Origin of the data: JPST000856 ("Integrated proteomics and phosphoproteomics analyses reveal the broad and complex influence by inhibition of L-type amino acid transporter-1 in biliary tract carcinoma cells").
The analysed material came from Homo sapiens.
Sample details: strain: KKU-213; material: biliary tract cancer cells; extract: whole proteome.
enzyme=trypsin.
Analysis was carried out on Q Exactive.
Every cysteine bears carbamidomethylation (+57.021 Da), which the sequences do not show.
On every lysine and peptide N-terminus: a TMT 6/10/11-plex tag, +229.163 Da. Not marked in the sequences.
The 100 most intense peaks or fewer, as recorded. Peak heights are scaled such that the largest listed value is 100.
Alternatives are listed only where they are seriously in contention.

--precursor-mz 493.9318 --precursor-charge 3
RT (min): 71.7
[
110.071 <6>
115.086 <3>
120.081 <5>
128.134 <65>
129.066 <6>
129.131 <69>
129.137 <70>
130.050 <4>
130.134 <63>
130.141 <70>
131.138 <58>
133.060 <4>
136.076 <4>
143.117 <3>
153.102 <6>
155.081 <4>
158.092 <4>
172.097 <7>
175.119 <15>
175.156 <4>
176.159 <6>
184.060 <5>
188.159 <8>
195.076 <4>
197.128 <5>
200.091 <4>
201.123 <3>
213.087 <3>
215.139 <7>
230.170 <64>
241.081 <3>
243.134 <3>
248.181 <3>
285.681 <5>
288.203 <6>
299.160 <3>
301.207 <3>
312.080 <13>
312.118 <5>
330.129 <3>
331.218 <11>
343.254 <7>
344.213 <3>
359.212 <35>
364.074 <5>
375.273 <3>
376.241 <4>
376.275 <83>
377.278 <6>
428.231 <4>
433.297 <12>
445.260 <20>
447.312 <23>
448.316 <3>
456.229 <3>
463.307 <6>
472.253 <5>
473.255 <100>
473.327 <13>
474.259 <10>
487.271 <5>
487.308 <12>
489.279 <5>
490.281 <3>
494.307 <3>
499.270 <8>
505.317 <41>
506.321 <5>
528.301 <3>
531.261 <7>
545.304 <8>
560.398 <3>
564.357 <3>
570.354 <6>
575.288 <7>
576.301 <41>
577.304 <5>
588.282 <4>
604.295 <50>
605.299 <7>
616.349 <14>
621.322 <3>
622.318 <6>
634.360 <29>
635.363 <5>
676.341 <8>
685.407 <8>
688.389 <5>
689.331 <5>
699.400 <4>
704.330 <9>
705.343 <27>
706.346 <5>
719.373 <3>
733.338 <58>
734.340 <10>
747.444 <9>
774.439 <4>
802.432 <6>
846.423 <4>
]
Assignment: ENMELEEK - high, 99%
Modifications: only the fixed ones; Calculated mass: 1478.7692 Da; Precursor error: +2.9 ppm; Explained intensity: 74%; Bond coverage: 7 of 7; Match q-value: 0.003; Protein: SWI/SNF-related matrix-associated actin-dependent regulator of chromatin subfamily A member 5 (SMARCA5, O60264); Protein positions: 1011-1018
Peak assignments: 128.134 reporter ion, 129.131 reporter ion, 129.137 reporter ion, 130.134 reporter ion, 130.141 reporter ion, 131.138 reporter ion, 215.139 int EL-CO, 230.170 intact tag, 243.134 int EL, 331.218 a1, 359.212 b1, 376.275 y1, 377.278 y1 isotope, 445.260 a2, 456.229 b2-NH3, 473.255 b2, 474.259 b2 isotope, 487.308 y2-H2O, 505.317 y2, 506.321 y2 isotope, 576.301 a3, 577.304 a3 isotope, 604.295 b3, 605.299 b3 isotope, 616.349 y3-H2O, 634.360 y3, 635.363 y3 isotope, 705.343 a4, 706.346 a4 isotope, 733.338 b4, 734.340 b4 isotope, 747.444 y4, 846.423 b5